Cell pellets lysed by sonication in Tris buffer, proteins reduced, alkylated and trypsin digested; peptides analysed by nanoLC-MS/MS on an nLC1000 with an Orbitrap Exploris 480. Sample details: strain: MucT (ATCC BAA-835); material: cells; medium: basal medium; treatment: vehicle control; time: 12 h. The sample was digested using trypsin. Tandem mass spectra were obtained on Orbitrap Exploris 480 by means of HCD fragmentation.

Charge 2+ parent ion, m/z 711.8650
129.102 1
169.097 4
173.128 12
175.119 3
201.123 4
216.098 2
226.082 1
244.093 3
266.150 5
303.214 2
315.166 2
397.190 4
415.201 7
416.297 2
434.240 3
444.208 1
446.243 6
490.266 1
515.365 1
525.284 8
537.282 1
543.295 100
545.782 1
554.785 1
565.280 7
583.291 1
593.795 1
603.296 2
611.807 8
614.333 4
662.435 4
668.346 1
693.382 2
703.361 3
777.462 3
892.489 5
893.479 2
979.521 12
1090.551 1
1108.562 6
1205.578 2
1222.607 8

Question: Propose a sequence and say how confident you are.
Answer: SLNESDDFVLKR (near certain)

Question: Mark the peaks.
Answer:
  175.12 y1
  303.21 y2
  416.30 y3
  515.37 y4
  662.44 y5
  777.46 y6
  892.49 y7
  979.52 y8
  490.27 y8 2+
  1108.56 y9
  554.79 y9 2+
  1222.61 y10
  611.81 y10 2+
  668.35 y11 2+
  201.12 b2
  315.17 b3
  444.21 b4
  1090.55 y9-H2O
  545.78 y9-H2O 2+
  1205.58 y10-NH3
  603.30 y10-NH3 2+
  173.13 a2

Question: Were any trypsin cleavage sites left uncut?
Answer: 1 left uncut: after K11.

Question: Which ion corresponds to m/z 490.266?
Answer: m/z: 490.266 | Ion: y8 2+ | Description: the last 8 residues (SDDFVLKR), charge 2+

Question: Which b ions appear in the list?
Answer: b2, b3 and b4.